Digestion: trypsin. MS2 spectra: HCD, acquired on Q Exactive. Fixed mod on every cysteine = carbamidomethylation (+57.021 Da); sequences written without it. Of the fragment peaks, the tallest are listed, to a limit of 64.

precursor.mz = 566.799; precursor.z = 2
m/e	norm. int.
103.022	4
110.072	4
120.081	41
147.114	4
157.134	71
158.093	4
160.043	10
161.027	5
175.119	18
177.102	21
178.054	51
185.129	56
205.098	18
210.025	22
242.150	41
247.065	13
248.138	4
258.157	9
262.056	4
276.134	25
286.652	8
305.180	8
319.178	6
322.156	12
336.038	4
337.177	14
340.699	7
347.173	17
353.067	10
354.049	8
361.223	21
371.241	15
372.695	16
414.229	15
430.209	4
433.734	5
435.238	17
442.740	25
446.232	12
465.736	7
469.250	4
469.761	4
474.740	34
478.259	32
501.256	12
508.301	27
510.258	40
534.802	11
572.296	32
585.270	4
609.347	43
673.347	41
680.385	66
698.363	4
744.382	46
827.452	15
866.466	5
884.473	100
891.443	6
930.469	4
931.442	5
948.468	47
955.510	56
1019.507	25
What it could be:
#1 IAGFATHLM[Oxidation]R | high
Molecular formula: C50H81N15O13S; Theoretical neutral mass: 1131.5859 Da; Order not fixed by the main ion series: none
Fragment matches:
175.119: y1+
322.156: y2+
435.238: y3+
572.296: y4+
673.347: y5+
337.177: y5++
744.382: y6+
372.695: y6++
891.443: y7+
446.232: y7++
948.468: y8+
474.740: y8++
1019.507: y9+
510.258: y9++
185.129: b2+
242.150: b3+
698.363: b7+
158.093: y1-NH3+
258.157: y2-CH4SO+
371.241: y3-CH4SO+
508.301: y4-CH4SO+
609.347: y5-CH4SO+
305.180: y5-CH4SO++
680.385: y6-CH4SO+
827.452: y7-CH4SO+
414.229: y7-CH4SO++
884.473: y8-CH4SO+
930.469: y8-H2O+
931.442: y8-NH3+
442.740: y8-CH4SO++
465.736: y8-H2O++
955.510: y9-CH4SO+
478.259: y9-CH4SO++
501.256: y9-H2O++
157.134: a2+
534.802: parent-CH4SO++
177.102: int(GF-CO)
205.098: int(GF)
276.134: int(AGF)
347.173: int(AGFA)
110.072: H immonium
120.081: F immonium